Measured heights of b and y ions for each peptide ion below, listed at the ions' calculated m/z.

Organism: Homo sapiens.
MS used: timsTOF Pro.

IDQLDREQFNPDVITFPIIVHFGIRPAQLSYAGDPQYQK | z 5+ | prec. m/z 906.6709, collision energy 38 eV
357.177	82	b3
470.261	65	b4
573.283	100	b9^2+
630.304	78	b10^2+
663.346	50	y5
736.344	79	b12^2+
785.878	59	b13^2+
835.394	37	y7
861.434	56	y15^2+
906.432	64	y8
1069.495	76	y9
1299.695	28	y23^2+

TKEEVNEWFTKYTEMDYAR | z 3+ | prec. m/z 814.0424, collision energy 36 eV
230.150	77	b2
359.193	71	b3
524.246	23	y4
587.304	63	b5
632.796	99	b10^2+
655.287	46	y5
696.843	97	b11^2+
784.329	21	y6
830.389	56	b7
870.390	84	y13^2+
885.377	100	y7
893.420	89	b14^2+
927.412	77	y14^2+
958.940	61	b15^2+
976.946	10	y15^2+
1016.454	94	b16^2+
1016.468	23	b8
1041.467	83	y16^2+
1048.440	45	y8
1105.989	64	y17^2+
1163.537	46	b9
1170.036	60	y18^2+
1176.535	54	y9
1264.584	69	b10

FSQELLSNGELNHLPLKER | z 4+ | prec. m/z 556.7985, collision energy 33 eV
432.257	9	y3
492.209	92	b4
560.335	78	y9^2+
605.293	41	b5
624.857	100	y10^2+
642.393	86	y5
653.367	40	y11^2+
710.389	80	y12^2+
753.905	52	y13^2+
755.477	65	y6
892.536	42	y7
1006.579	35	y8
1119.663	70	y9

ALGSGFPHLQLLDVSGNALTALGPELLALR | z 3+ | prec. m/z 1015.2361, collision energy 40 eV
359.240	23	y3
472.324	25	y4
491.308	41	y9^2+
526.827	27	y10^2+
533.272	16	b6
577.351	40	y11^2+
585.408	24	y5
675.364	20	b13^2+
724.898	25	b14^2+
726.433	29	y14^2+
796.925	20	b16^2+
811.504	52	y7
847.994	27	y17^2+
853.947	30	b17^2+
868.525	100	y8
880.468	46	b9
889.465	60	b18^2+
905.507	19	y18^2+
946.007	37	b19^2+
981.609	18	y9
996.531	15	b20^2+
1008.526	15	b10
1032.050	18	b21^2+
1052.646	16	y10
1088.592	28	b22^2+
1117.102	25	b23^2+
1121.610	7	b11
1153.694	32	y11
1165.629	15	b24^2+
1234.694	15	b12
1266.778	16	y12
1337.815	7	y13
1448.790	20	b14